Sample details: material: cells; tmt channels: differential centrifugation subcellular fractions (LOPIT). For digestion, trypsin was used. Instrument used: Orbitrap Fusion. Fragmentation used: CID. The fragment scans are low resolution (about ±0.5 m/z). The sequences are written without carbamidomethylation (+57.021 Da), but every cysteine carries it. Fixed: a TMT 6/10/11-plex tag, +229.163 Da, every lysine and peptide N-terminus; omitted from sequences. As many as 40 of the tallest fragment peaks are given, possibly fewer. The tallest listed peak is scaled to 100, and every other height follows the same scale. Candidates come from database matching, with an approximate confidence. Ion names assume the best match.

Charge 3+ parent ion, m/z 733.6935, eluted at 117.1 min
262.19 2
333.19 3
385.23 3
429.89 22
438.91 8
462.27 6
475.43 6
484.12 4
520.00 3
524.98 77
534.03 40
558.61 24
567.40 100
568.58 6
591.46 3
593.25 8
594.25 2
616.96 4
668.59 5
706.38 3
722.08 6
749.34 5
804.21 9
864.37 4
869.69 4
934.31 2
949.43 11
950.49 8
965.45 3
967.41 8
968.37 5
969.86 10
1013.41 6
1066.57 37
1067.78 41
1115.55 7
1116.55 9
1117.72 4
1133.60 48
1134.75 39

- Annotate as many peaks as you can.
  y2 262.19
y3 333.19
y4 462.27
y5 593.25
y7 749.34
y8 864.37
y9 965.45
y11 1133.60
y11^2 567.40
y12^2 616.96
b3 591.46
b4 706.38
b6 967.41
b7 1066.57
b7^2 534.03
b10^2 668.59
b13^2 804.21
b16^2 969.86
y11-H2O 1115.55
y11-NH3 1116.55
b6-H2O 949.43
y11-H2O^2 or y11-NH3^2 558.61
y5 isotope 594.25
b6-H2O isotope 950.49
b6 isotope 968.37
y11-NH3 isotope 1117.72
y11 isotope 1134.75

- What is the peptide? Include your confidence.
  FTLDCTVPATDGVMEASR 99%

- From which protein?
  Large ribosomal subunit protein eL22 (PAPYR_1076, A0ABQ8UVK2), residues 15 to 32.

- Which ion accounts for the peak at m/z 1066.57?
  m/z: 1066.57 | Ion: b7 | Description: the first 7 residues (FTLDCTV), charge 1+

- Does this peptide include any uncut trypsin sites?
  Zero missed sites.

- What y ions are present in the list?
  y2, y3, y4, y5, y7, y8, y9, y11 and y12.